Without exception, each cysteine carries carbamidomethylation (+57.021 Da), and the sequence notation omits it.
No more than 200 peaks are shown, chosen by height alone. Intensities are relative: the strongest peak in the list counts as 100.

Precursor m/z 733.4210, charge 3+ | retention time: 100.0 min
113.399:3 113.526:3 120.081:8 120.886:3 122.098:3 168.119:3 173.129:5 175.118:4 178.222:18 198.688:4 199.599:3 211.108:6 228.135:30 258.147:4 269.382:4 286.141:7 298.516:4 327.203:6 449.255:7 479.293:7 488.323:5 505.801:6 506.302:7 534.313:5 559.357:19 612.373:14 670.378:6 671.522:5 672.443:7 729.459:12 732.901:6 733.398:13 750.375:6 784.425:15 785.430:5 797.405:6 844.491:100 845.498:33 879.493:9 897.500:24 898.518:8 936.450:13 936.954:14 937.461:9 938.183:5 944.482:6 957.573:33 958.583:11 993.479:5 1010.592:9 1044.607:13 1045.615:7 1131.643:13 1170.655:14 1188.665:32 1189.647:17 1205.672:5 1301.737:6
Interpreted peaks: 175.12 = y1, 211.11 = b2-NH3, 228.14 = b2, 258.15 = int LGS, 286.14 = int IGD, 327.20 = b3, 479.29 = y9^2, 488.32 = y4, 559.36 = y5, 612.37 = b6, 672.44 = y6, 729.46 = y7, 784.43 = b8, 785.43 = b8+i, 844.49 = y8, 845.50 = y8+i, 879.49 = b9-H2O, 897.50 = b9, 957.57 = y9, 958.58 = y9+i, 1010.59 = b10, 1044.61 = y10, 1045.62 = y10+i, 1131.64 = y11, 1170.66 = y12-H2O, 1188.67 = y12, 1301.74 = y13
Hits:
* VQVTAIGDILGSSIN[+0.9840]GLASLIR (99%)
Matched intensity: 68%
Bonds covered: 15 of 21
Residues the ladder does not order: V1-Q2, T4-I6, G7-D8, S19-I21

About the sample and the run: Digestion: trypsin. MS instrument: Orbitrap Fusion Lumos | fragmentation: HCD.